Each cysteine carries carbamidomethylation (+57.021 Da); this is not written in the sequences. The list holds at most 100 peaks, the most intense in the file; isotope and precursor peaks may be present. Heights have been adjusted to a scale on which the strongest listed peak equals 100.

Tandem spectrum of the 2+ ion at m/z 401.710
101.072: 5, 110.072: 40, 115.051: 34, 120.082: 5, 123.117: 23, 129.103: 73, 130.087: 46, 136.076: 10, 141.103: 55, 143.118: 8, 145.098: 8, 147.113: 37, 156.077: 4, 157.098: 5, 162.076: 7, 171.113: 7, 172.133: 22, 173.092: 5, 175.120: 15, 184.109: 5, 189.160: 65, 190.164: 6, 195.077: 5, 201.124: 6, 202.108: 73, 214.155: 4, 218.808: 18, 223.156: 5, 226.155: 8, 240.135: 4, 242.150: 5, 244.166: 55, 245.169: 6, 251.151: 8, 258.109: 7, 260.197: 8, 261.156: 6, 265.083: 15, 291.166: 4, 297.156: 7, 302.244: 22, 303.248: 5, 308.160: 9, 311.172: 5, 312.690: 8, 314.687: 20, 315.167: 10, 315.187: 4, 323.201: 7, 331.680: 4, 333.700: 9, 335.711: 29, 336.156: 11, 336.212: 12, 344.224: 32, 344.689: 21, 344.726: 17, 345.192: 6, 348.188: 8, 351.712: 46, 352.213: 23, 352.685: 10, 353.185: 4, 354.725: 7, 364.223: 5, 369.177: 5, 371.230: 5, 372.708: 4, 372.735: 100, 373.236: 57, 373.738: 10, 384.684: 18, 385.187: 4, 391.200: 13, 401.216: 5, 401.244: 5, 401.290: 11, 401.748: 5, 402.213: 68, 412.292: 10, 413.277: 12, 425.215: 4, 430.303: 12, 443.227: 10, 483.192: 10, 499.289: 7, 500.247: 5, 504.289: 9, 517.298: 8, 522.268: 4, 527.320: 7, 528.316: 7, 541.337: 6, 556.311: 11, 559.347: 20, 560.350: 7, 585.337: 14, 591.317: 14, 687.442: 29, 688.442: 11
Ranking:
* NPSLM(+15.99)PK - 0.99
Modified residues: oxidation on M5; Theoretical neutral mass: 801.4055 Da; Bonds covered: 6 of 6; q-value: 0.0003; Source protein: FACT complex subunit SPT16 (SUPT16H, Q9Y5B9); Location: 514-520; Organism: Homo sapiens; Observed mass: 801.405 Da; Order not shown by the fragments: none
Labelled peaks: y1 at 147.113 | y2 at 244.166 | y3 at 391.200 | y4 at 504.289 | y5 at 591.317 | y6++ at 344.689 | y1-H2O at 129.103 | y1-NH3 at 130.087 | y2-H2O at 226.155 | y5-CH4SO at 527.320 | y6-CH4SO++ at 312.690 | b2-NH3 at 195.077 | a2 at 184.109 | y2 isotope at 245.169 | y6++ isotope at 345.192

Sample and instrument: Species sampled: Homo sapiens. Experimental condition: strain: U2OS; material: cells; treatment: MG132 (proteasome inhibitor); dose: 10 µM; time: 4 h; medium: DMEM with 10% fetal bovine serum; extract: diGly (K-ε-GG) antibody enrichment; fraction: pool P2. Cleaved with trypsin. Note that the data were acquired on Q Exactive with HCD fragmentation.